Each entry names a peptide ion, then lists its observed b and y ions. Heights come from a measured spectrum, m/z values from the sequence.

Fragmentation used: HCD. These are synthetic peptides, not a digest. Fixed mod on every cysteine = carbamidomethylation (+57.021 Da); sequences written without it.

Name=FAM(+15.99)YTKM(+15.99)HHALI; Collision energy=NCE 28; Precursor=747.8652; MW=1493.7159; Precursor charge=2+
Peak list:
1) 219.113: 13 [b2]
2) 245.186: 4 [y2]
3) 366.148: 22 [b3]
4) 453.282: 18 [y4]
5) 565.295: 6 [y9(2+)]
6) 590.257: 45 [b9(2+)]
7) 590.341: 5 [y5]
8) 625.776: 100 [b10(2+)]
9) 630.259: 5 [b5]
10) 638.812: 23 [y10(2+)]
11) 674.331: 13 [y11(2+)]
12) 682.318: 96 [b11(2+)]
13) 737.376: 9 [y6]
14) 865.471: 9 [y7]
15) 966.519: 14 [y8]
16) 1042.448: 14 [b8]
17) 1129.582: 14 [y9]
18) 1179.507: 4 [b9]
END

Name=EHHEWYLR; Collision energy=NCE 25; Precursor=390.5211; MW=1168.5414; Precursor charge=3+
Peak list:
1) 175.119: 30 [y1]
2) 226.137: 6 [y3(2+)]
3) 267.109: 14 [b2]
4) 288.203: 69 [y2]
5) 319.176: 1 [y4(2+)]
6) 360.148: 2 [b5(2+)]
7) 404.168: 13 [b3]
8) 451.266: 100 [y3]
9) 452.227: 12 [y6(2+)]
10) 520.757: 7 [y7(2+)]
11) 533.210: 6 [b4]
12) 637.346: 20 [y4]
13) 719.290: 2 [b5]
14) 766.388: 7 [y5]
END

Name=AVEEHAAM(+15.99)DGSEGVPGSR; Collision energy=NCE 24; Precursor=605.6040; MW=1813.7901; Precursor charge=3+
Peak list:
1) 171.113: 7 [b2]
2) 208.616: 29 [y4(2+)]
3) 319.172: 4 [y3]
4) 416.225: 100 [y4]
5) 485.700: 6 [b9(2+)]
6) 514.211: 3 [b10(2+)]
7) 515.294: 5 [y5]
8) 557.727: 9 [b11(2+)]
9) 572.315: 40 [y6]
10) 622.248: 8 [b12(2+)]
11) 650.759: 29 [b13(2+)]
12) 700.293: 2 [b14(2+)]
13) 701.358: 14 [y7]
14) 708.331: 3 [b7]
15) 788.390: 6 [y8]
16) 822.850: 18 [y16(2+)]
17) 855.367: 4 [b8]
18) 960.438: 3 [y10]
19) 970.393: 5 [b9]
20) 1027.415: 9 [b10]
21) 1114.447: 6 [b11]
22) 1243.490: 2 [b12]
23) 1300.511: 12 [b13]
24) 1399.579: 4 [b14]
END

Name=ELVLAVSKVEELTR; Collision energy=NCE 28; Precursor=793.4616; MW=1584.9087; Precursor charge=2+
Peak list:
1) 175.119: 11 [y1]
2) 243.134: 50 [b2]
3) 276.167: 3 [y2]
4) 342.202: 55 [b3]
5) 389.251: 10 [y3]
6) 455.286: 20 [b4]
7) 481.269: 4 [y8(2+)]
8) 518.293: 7 [y4]
9) 526.324: 33 [b5]
10) 530.803: 3 [y9(2+)]
11) 566.322: 21 [y10(2+)]
12) 622.864: 59 [y11(2+)]
13) 625.392: 12 [b6]
14) 647.336: 16 [y5]
15) 672.398: 41 [y12(2+)]
16) 712.424: 2 [b7]
17) 728.940: 11 [y13(2+)]
18) 746.404: 32 [y6]
19) 874.499: 26 [y7]
20) 939.587: 4 [b9]
21) 961.531: 100 [y8]
22) 1060.600: 82 [y9]
23) 1131.637: 88 [y10]
24) 1244.721: 50 [y11]
END

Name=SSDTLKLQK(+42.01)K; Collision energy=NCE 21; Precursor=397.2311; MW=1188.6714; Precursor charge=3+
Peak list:
1) 147.113: 2 [y1]
2) 175.071: 14 [b2]
3) 290.098: 1 [b3]
4) 317.218: 1 [y2]
5) 343.732: 3 [y5(2+)]
6) 400.274: 7 [y6(2+)]
7) 445.277: 2 [y3]
8) 450.797: 22 [y7(2+)]
9) 508.311: 100 [y8(2+)]
10) 551.827: 52 [y9(2+)]
11) 558.361: 6 [y4]
12) 686.456: 4 [y5]
13) 799.540: 1 [y6]
END

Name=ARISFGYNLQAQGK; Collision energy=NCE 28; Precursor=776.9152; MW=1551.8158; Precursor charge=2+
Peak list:
1) 147.113: 25 [y1]
2) 204.134: 100 [y2]
3) 332.193: 50 [y3]
4) 403.230: 100 [y4]
5) 909.458: 50 [b8]
6) 1022.542: 50 [b9]
7) 1150.600: 75 [b10]
8) 1221.637: 75 [b11]
9) 1349.696: 50 [b12]
END

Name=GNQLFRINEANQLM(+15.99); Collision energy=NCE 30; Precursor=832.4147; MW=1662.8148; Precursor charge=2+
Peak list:
1) 166.053: 81 [y1]
2) 172.072: 9 [b2]
3) 279.137: 100 [y2]
4) 300.130: 27 [b3]
5) 407.196: 10 [y3]
6) 413.214: 14 [b4]
7) 521.239: 12 [y4]
8) 572.299: 8 [b10(2+)]
9) 592.276: 6 [y5]
10) 629.320: 18 [b11(2+)]
11) 693.350: 41 [b12(2+)]
12) 716.384: 31 [b6]
13) 749.892: 17 [b13(2+)]
14) 829.468: 18 [b7]
15) 943.511: 26 [b8]
16) 1072.553: 40 [b9]
17) 1104.547: 9 [y9]
18) 1143.591: 41 [b10]
19) 1251.615: 7 [y10]
20) 1257.633: 56 [b11]
21) 1385.692: 51 [b12]
22) 1498.776: 11 [b13]
END

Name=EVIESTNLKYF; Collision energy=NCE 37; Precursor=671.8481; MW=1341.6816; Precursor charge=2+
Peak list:
1) 166.086: 23 [y1]
2) 229.118: 100 [b2]
3) 329.150: 27 [y2]
4) 342.202: 12 [b3]
5) 457.245: 39 [y3]
6) 471.245: 4 [b4]
7) 570.329: 6 [y4]
8) 684.372: 3 [y5]
9) 785.419: 2 [y6]
10) 872.451: 6 [y7]
11) 1001.494: 4 [y8]
12) 1114.578: 2 [y9]
END

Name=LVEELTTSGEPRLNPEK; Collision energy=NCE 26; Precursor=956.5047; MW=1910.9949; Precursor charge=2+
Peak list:
1) 147.113: 8 [y1]
2) 213.160: 27 [b2]
3) 342.202: 10 [b3]
4) 373.208: 71 [y3]
5) 471.245: 55 [b4]
6) 487.251: 10 [y4]
7) 584.329: 27 [b5]
8) 664.844: 9 [y12(2+)]
9) 685.377: 14 [b6]
10) 721.386: 15 [y13(2+)]
11) 785.907: 31 [y14(2+)]
12) 850.429: 83 [y15(2+)]
13) 853.489: 100 [y7]
14) 899.963: 10 [y16(2+)]
15) 982.532: 8 [y8]
16) 1039.553: 59 [y9]
17) 1059.520: 26 [b10]
18) 1126.585: 63 [y10]
19) 1227.633: 51 [y11]
20) 1328.680: 73 [y12]
21) 1441.765: 9 [y13]
END